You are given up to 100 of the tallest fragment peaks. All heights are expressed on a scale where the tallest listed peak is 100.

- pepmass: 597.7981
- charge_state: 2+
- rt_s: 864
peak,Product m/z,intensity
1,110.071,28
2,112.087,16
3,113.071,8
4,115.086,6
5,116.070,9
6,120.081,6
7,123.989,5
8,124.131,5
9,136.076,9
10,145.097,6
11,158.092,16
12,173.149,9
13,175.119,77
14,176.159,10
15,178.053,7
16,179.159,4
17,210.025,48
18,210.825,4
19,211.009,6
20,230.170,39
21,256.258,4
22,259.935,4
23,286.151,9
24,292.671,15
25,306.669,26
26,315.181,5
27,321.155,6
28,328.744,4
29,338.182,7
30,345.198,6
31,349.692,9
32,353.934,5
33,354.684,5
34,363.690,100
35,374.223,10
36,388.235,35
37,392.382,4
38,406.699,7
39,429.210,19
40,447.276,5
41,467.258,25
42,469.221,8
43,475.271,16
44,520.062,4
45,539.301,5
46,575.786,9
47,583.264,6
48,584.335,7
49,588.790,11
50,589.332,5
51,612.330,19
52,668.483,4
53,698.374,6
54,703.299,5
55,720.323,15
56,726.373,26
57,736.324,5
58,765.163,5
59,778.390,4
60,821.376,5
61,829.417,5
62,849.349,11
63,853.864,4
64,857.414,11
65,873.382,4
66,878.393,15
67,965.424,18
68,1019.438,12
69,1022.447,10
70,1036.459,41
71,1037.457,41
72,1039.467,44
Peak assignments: 175.119 is y_1; 338.182 is y_2; 469.221 is y_3; 583.264 is y_4; 720.323 is y_5; 821.376 is y_6; 878.393 is y_7; 374.223 is b_2; 475.271 is b_3; 612.330 is b_4; 306.669 is b_4++; 726.373 is b_5; 363.690 is b_5++; 857.414 is b_6; 429.210 is b_6++; 158.092 is y_1-NH3; 321.155 is y_2-NH3; 703.299 is y_5-NH3; 354.684 is b_5-H2O++; 447.276 is a_3; 584.335 is a_4; 698.374 is a_5; 829.417 is a_6; 588.790 is prec-H2O++; 110.071 is Imm-H; 112.087 is Imm-R-NH3; 136.076 is Imm-Y; 230.170 is cleaved tag
Rank 1: [+229.1629]-SGTHNMYR (prob. 99%)
Modifications: a TMT 6/10/11-plex tag on the N-terminus; Matched intensity: 52%; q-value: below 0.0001; Source protein: Large ribosomal subunit protein eL20 (Rpl18a, P62717); Position in protein: 88-95; Protein's organism: Mus musculus; Observed mass: 1193.582 Da

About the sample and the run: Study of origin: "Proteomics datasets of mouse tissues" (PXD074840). Source species: Mus musculus. Enzyme used for proteolysis: trypsin. Instrument: Orbitrap Exploris 240, HCD.